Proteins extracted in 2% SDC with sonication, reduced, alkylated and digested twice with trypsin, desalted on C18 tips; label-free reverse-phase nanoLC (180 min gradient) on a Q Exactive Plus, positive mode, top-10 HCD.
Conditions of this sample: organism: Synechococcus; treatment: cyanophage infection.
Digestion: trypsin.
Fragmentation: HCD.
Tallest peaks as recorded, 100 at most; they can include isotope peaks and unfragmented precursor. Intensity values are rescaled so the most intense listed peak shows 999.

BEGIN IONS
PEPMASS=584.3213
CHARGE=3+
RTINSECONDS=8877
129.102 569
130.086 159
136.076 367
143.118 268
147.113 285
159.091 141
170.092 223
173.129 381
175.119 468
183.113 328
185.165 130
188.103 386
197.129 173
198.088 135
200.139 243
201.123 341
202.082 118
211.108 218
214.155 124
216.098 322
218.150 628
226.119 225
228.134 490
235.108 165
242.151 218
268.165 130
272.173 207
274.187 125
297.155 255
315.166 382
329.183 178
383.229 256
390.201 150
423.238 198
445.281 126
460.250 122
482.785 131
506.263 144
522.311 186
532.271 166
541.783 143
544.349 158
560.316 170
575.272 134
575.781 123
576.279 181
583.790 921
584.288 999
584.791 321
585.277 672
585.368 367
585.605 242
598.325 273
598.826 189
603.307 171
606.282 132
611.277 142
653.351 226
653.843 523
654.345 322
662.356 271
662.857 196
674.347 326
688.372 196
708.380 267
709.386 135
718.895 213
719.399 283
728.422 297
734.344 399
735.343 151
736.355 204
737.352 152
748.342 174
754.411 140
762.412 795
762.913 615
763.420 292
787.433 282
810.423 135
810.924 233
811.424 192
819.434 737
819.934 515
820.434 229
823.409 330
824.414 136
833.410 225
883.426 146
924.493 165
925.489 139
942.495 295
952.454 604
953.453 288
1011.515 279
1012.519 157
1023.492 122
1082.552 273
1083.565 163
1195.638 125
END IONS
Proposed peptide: INSLQLASHLANVGDAK - confident
Formula: C75H127N23O25
Monoisotopic mass: 1749.9373 Da
Explained intensity: 46%
Bonds covered: 14 of 16
Observed mass: 1749.942 Da
Residues whose order the peaks leave open: N12-V13, G14-D15
Fragment assignments: 762.412: y15++, 819.434: y16++, 218.150: y2, 762.913: y15++ isotope, 129.102: y1-H2O, 653.843: y13-NH3++, 819.934: y16++ isotope, 228.134: b2, 315.166: b3, 201.123: y2-NH3, 674.347: y7, 654.345: y13-NH3++ isotope, 763.420: y15++ 2nd isotope, 147.113: y1, 719.399: y14++ isotope, 787.433: y8, 1011.515: y10, 1082.552: y11, 598.325: y12++, 662.356: y13++, 297.155: b3-H2O, 200.139: a2, 810.924: y16-NH3++, 820.434: y16++ 2nd isotope, 653.351: y13-H2O++, 211.108: b2-NH3, 718.895: y14++, 662.857: y13++ isotope, 811.424: y16-NH3++ isotope, 598.826: y12++ isotope, 329.183: internal SLQ, 603.307: y6, 924.493: y9, 1083.565: y11 isotope, 130.086: y1-NH3, 1012.519: y10 isotope, 390.201: y4, 506.263: y10++, 541.783: y11++, 925.489: y9 isotope, 810.423: b8-NH3, 1195.638: y12